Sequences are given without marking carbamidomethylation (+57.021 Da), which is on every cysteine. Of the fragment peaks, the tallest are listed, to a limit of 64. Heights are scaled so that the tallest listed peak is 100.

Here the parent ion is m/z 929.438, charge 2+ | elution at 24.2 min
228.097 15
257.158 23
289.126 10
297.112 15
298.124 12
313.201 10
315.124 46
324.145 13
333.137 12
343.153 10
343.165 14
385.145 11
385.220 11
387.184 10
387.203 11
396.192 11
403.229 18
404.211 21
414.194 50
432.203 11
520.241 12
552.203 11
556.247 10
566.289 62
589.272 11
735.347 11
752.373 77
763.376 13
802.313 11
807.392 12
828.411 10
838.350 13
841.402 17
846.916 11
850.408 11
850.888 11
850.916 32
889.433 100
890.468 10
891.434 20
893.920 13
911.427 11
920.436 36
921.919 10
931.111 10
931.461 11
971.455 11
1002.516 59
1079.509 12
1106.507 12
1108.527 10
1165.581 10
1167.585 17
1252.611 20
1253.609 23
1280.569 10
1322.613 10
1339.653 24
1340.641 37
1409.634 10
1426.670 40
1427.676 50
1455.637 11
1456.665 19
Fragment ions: 403.229 is y3; 566.289 is y4; 752.373 is y5; 889.433 is y6; 1002.516 is y7; 1165.581 is y8; 1252.611 is y9; 1339.653 is y10; 1426.670 is y11; 763.376 is y12++; 850.408 is y14++; 893.920 is y15++; 333.137 is b4; 432.203 is b5; 1106.507 is b11; 1455.637 is b13; 257.158 is y2-H2O; 385.220 is y3-H2O; 735.347 is y5-NH3; 1322.613 is y10-NH3; 1409.634 is y11-NH3; 841.402 is y14-H2O++; 228.097 is b3-H2O; 315.124 is b4-H2O; 414.194 is b5-H2O; 838.350 is b9-H2O; 404.211 is a5; 920.436 is prec-H2O++; 324.145 is int(HW); 1253.609 is y9 iso1; 1427.676 is y11 iso1
Possible identities:
1. ASSSVSSSYLHWYQQK (99%)
Calculated monoisotopic mass: 1856.8693 Da; Explained intensity: 66%; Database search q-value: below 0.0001; Neutral mass: 1856.861 Da

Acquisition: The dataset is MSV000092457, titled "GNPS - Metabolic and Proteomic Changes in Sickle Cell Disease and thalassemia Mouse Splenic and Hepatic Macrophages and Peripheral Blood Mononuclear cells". Organism: Mus musculus. Digest: trypsin. MS/MS acquired on timsTOF Pro 2.